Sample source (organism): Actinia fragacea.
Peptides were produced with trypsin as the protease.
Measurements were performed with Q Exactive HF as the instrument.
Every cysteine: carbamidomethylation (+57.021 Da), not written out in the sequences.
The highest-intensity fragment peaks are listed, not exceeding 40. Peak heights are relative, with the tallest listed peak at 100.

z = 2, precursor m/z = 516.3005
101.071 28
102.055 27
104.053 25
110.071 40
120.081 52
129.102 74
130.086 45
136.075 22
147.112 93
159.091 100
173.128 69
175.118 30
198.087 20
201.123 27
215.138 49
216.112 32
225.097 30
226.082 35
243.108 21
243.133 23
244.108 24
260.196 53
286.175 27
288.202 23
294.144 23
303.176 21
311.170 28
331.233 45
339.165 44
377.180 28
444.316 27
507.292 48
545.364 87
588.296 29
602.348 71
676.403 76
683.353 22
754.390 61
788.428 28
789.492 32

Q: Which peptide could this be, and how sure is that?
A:
- QNLMTLALK (high)

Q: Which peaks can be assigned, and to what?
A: 147.11 is y1, 260.20 is y2, 331.23 is y3, 444.32 is y4, 545.36 is y5, 676.40 is y6, 789.49 is y7, 243.11 is b2, 129.10 is y1-H2O, 130.09 is y1-NH3, 225.10 is b2-H2O, 226.08 is b2-NH3, 339.17 is b3-NH3, 683.35 is b6-H2O, 754.39 is b7-H2O, 101.07 is a1, 507.29 is precursor-H2O++, 215.14 is int TL, 286.18 is int TLA, 104.05 is immonium M

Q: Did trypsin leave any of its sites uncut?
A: Zero missed sites.

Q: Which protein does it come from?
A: Collagen alpha-1(II) chain-like isoform X1 (LOC116293594, A0A6P8HWE3, Actinia tenebrosa), residues 172 to 180.

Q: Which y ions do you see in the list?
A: y1, y2, y3, y4, y5, y6 and y7.

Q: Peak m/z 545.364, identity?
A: m/z: 545.364 | Ion: y5 | Description: the last 5 residues (TLALK), charge 1+